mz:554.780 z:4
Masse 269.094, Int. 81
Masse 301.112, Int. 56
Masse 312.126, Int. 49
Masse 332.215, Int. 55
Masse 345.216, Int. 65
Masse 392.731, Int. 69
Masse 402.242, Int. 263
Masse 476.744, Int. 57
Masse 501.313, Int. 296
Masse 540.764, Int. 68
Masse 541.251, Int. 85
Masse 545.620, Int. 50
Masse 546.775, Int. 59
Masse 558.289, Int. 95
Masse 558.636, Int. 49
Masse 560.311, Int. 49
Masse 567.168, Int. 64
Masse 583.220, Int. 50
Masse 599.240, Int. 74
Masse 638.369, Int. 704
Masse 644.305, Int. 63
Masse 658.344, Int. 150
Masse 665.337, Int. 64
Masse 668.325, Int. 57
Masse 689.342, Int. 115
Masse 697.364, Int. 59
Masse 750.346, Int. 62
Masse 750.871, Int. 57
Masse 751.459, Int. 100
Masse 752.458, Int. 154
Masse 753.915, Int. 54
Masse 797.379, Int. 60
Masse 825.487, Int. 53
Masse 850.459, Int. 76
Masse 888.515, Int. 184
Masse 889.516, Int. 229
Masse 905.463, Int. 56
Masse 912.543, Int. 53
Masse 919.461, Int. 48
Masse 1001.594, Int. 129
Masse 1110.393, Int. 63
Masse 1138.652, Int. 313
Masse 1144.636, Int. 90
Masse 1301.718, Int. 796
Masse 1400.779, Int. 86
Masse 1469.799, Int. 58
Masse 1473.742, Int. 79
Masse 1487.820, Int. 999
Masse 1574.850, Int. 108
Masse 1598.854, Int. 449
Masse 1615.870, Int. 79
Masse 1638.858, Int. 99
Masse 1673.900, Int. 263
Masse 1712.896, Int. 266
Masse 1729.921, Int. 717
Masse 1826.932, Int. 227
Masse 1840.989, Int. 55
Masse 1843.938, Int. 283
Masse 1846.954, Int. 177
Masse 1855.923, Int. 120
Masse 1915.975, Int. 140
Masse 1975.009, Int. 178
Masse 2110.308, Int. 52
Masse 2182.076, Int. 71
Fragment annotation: 402.242 = y_4 | 501.313 = y_5 | 638.369 = y_6 | 751.459 = y_7 | 888.515 = y_8 | 1001.594 = y_9 | 1138.652 = y_10 | 1301.718 = y_11 | 1400.779 = y_12 | 1487.820 = y_13 | 1615.870 = y_14 | 1729.921 = y_16 | 1915.975 = y_18 | 658.344 = y_19+++ | 301.112 = b_3 | 1469.799 = y_13-H2O | 1598.854 = y_14-NH3 | 1712.896 = y_16-NH3 | 1826.932 = y_17-H2O | 599.240 = b_12-H2O++
Best match: NEGADGGQSVYHIHLHVLGGR
Probability correct: 99%
Modified residues: none
Chemical formula: C95H146N32O30
Theoretical neutral mass: 2215.0883 Da
Matched intensity: 61%
Cleavages seen: 14 of 20
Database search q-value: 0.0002
Protein: Adenosine 5'-monophosphoramidase HINT1 (Hint1, P70349)
Residues: 99-119
Taxon: Mus musculus
Observed mass: 2215.091 Da
Residues the ladder does not order: N1-E2, A4-D5, L18-R21

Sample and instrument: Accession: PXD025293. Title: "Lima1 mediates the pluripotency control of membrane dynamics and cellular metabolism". This one is from Mus musculus. The sample: treatment: proximity-dependent biotinylation of Lima1 interactors; extract: anti-biotin antibody enrichment of biotinylated peptides. The protein sample was treated with trypsin for digestion. Tandem mass spectra were obtained on timsTOF Pro. Multiply charged fragments may be listed at their singly charged m/z, since the data were charge-deconvoluted.